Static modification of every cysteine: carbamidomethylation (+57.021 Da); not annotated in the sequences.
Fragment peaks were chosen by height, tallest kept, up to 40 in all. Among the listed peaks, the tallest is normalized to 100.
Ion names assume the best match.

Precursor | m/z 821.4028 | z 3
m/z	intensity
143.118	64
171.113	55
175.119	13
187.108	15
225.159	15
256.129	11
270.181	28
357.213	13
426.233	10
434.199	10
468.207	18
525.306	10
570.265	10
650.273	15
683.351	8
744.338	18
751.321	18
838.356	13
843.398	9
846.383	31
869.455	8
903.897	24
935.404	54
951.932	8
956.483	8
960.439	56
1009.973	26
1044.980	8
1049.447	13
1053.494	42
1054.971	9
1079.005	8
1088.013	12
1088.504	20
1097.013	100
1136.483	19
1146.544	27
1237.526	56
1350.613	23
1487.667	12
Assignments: 175.119 y1 | 434.199 y4 | 650.273 y6 | 751.321 y7 | 838.356 y8 | 935.404 y9 | 468.207 y9(2+) | 1049.447 y10 | 1136.483 y11 | 1237.526 y12 | 1350.613 y13 | 1487.667 y14 | 744.338 y14(2+) | 846.383 y16(2+) | 903.897 y17(2+) | 960.439 y18(2+) | 1009.973 y19(2+) | 1053.494 y20(2+) | 1097.013 y21(2+) | 1146.544 y22(2+) | 171.113 b2 | 270.181 b3 | 357.213 b4 | 951.932 y18-NH3(2+) | 1044.980 y20-NH3(2+) | 426.233 b5-H2O | 525.306 b6-H2O | 143.118 a2 | 187.108 internal VS
Proposed sequence: GLVSSVIDGFHITSNPSTSESGDR - good
Molecular formula: C103H164N30O40
Explained intensity: 87%
Cleavages seen: 18 of 23
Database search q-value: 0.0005
Protein match: Collagen alpha-5(VI) chain (Col6a5, A0A0G2JTX7)
Protein's organism: Rattus norvegicus
Precursor neutral mass: 2461.187 Da

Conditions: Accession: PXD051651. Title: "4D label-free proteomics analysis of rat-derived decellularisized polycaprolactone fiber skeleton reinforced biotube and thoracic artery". Sample origin: Rattus norvegicus. Recorded for this sample: material: decellularized polycaprolactone fiber reinforced biotube. The enzyme used for digestion was trypsin. The spectra come from Orbitrap Fusion, and fragmentation was by HCD.